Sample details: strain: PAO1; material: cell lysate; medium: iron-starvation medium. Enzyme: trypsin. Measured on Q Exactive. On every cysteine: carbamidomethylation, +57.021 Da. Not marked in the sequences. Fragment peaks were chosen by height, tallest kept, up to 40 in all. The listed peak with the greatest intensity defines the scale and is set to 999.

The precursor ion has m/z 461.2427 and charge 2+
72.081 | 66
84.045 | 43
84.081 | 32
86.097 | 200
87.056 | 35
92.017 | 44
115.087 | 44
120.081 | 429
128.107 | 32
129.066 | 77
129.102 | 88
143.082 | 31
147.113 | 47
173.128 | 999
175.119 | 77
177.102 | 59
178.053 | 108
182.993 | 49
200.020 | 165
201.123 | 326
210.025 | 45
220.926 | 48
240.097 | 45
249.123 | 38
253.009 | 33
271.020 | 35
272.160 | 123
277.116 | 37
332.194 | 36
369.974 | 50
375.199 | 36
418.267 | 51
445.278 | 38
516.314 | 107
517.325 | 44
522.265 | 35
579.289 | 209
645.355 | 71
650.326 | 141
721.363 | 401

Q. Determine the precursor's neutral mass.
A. 920.471 Da, from (m/z − 1.00728) × 2.

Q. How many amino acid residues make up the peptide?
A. Length: 9 residues.

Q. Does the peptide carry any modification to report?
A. No, none.

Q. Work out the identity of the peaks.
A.
| m/z | ion |
|---|---|
| 175.12 | y(1) +R |
| 375.20 | y(3) +AE |
| 522.27 | y(4) +F |
| 579.29 | y(5) +G |
| 650.33 | y(6) +A |
| 721.36 | y(7) +A |
| 201.12 | b(2) +SI |
| 272.16 | b(3) +A |
| 173.13 | a(2) |
| 115.09 | int. AA-CO |
| 129.07 | int. AG |
| 143.08 | int. AA |
| 84.05 | imm. E-H2O |
| 86.10 | imm. L/I |
| 120.08 | imm. F |

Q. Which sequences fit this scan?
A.
#1 SIAAGFAER, probability 99%